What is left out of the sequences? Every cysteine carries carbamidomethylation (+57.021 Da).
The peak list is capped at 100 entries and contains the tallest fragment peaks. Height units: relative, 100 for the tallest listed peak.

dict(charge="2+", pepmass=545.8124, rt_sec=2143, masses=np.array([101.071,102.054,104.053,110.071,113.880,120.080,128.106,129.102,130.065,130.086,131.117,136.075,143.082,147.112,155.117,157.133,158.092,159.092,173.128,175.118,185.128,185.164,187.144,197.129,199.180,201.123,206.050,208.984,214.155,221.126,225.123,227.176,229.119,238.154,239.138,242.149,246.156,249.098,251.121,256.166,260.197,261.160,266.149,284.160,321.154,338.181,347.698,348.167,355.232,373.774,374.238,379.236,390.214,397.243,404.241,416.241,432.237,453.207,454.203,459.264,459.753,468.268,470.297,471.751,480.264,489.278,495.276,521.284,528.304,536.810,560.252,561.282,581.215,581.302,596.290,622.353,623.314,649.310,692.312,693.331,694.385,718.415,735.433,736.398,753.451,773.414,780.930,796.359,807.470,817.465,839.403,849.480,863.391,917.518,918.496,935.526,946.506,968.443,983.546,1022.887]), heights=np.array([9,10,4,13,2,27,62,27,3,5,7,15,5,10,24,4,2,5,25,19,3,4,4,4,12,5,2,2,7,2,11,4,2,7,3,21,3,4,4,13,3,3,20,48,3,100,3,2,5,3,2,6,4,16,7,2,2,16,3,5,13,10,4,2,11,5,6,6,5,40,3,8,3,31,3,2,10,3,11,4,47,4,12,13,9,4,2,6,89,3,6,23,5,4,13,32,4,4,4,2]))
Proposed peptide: (+42.01)-LQLIKDYR [99%]
Modified residues: acetylation on the N-terminus
Elemental formula: C50H83N13O14
Monoisotopic mass: 1089.6182 Da
Error: -7.3 ppm
Protein match: 14-3-3 protein theta (YWHAQ, P27348)
Protein's organism: Homo sapiens
Peak annotations:
101.07  Imm-Q
128.11  a1
136.08  Imm-Y
158.09  y1-NH3
175.12  y1
199.18  internal LI-CO
214.16  internal QL-CO
227.18  internal LI
242.15  internal QL
256.17  a2
266.15  b2-H2O
284.16  b2
321.15  y2-NH3
338.18  y2
347.70  y5²⁺
355.23  internal QLI
379.24  b3-H2O
397.24  b3
404.24  y6²⁺
453.21  y3
459.26  y7-H2O²⁺
459.75  y7-NH3²⁺
468.27  y7²⁺
470.30  internal LIKD
536.81  precursor-H2O²⁺
581.30  y4
694.39  y5
735.43  b6-H2O
753.45  b6
807.47  y6
917.52  y7-H2O
918.50  y7-NH3
935.53  y7

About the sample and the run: Sampled organism(s): Homo sapiens. Digestion enzyme: trypsin. Fragmentation method: HCD.